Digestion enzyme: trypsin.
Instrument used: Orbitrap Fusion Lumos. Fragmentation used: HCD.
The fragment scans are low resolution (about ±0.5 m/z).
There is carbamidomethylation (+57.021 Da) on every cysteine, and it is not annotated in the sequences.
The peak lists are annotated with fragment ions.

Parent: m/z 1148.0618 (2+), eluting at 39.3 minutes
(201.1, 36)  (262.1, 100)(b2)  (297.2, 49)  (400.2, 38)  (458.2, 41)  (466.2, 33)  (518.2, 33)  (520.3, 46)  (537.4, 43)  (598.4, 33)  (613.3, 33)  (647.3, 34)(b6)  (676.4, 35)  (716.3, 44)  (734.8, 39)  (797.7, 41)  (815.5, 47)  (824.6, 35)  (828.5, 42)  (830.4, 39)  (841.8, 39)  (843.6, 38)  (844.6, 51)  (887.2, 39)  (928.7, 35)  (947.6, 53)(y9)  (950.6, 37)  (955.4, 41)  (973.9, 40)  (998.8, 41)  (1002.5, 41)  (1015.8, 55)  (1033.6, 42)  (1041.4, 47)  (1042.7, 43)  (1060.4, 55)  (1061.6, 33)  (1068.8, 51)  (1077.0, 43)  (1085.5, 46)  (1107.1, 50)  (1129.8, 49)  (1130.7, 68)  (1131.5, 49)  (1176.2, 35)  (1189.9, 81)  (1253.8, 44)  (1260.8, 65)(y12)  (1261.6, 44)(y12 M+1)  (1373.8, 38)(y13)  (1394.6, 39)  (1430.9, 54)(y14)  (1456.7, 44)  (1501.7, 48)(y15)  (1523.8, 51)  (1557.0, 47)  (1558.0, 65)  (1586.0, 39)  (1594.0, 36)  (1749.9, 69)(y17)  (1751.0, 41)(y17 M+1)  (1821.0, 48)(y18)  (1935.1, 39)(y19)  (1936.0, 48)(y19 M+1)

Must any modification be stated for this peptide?
Yes, record oxidation on M2 and oxidation on M7.

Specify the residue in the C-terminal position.
K, lysine.

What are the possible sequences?
  NM[Oxidation]VNATM[Oxidation]AGLAELTTVEEVAAK (99%)

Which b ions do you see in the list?
b2 and b6.

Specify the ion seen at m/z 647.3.
It is b6 at m/z 647.3: the first 6 residues (NMVNAT), charge 1+.

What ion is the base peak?
That's b2 at m/z 262.1, in other words the first 2 residues (NM), charge 1+.

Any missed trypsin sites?
Missed sites: 0.